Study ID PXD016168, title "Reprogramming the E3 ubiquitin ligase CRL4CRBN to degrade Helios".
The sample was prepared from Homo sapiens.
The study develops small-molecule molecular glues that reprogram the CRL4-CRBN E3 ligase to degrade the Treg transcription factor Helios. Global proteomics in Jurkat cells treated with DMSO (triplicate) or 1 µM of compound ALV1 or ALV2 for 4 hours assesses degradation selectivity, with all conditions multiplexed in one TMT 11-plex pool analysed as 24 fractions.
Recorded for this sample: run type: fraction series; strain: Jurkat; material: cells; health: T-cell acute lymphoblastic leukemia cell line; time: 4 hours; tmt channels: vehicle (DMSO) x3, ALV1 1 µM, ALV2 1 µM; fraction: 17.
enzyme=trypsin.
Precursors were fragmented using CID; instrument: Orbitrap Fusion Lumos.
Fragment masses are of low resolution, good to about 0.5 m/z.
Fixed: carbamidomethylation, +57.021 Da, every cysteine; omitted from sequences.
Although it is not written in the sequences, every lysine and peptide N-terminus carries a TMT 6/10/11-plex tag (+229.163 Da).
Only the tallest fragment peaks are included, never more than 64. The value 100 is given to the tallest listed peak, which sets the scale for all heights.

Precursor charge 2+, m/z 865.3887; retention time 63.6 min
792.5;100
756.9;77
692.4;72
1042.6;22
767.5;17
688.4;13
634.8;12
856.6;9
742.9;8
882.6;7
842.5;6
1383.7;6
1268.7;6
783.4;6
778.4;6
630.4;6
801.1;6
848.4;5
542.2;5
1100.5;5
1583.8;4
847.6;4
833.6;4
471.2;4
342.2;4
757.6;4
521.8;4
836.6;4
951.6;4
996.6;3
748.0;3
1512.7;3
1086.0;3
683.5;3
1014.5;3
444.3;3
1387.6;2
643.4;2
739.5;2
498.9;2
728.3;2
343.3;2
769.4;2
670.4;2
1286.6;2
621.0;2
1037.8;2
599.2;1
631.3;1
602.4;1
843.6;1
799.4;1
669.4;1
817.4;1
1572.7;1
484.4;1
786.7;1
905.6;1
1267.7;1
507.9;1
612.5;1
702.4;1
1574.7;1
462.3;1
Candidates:
1. LTWHS(fo)CPEDEAQ - 90%
Precursor mass error: +0.7 ppm | Bond coverage: 10 of 11 | Source protein: Chromobox protein homolog 3 (CBX3, Q13185) | Observed mass: 1728.763 Da | Order not shown by the fragments: P7-E8
Fragment matches: 444.3 = b2, 462.3 = y4, 612.5 = b3-H2O, 630.4 = b3, 631.3 = b3+i, 634.8 = y10-H2O²⁺ or b8²⁺, 688.4 = y6, 692.4 = b9²⁺, 739.5 = a4, 756.9 = b10²⁺, 767.5 = b4, 792.5 = b11²⁺, 848.4 = y7, 856.6 = precursor-H2O²⁺, 882.6 = b5, 1014.5 = a6, 1042.6 = b6, 1100.5 = y9, 1268.7 = b8, 1383.7 = b9, 1387.6 = y11, 1512.7 = b10, 1583.8 = b11